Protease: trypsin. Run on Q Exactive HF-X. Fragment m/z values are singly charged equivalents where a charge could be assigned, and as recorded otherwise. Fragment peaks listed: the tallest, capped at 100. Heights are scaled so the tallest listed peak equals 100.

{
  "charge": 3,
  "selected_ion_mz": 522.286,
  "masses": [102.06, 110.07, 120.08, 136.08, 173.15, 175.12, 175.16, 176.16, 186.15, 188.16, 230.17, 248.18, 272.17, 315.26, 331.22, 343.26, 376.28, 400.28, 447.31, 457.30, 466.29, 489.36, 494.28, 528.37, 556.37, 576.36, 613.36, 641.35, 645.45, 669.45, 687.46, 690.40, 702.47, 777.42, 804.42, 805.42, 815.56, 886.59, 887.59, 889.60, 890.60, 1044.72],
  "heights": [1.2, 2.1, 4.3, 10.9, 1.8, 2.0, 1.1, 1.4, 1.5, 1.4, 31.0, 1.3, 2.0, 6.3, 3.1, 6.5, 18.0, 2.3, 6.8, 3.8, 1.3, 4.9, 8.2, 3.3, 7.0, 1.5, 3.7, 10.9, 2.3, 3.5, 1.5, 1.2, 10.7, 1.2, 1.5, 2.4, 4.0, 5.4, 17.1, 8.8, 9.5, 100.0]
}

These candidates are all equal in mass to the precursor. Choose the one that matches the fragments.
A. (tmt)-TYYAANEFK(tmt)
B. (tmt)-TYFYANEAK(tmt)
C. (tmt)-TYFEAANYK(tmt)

Selected: B, (tmt)-TYFYANEAK(tmt).

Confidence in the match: 0.99
What each peak is:
ion	m/z
immonium E	102.06
immonium F	120.08
immonium Y	136.08
whole tag	230.17
b1	331.22
y1	376.28
y2	447.31
a2	466.29
b2	494.28
y3	576.36
a3	613.36
b3	641.35
y4	690.40
b4	804.42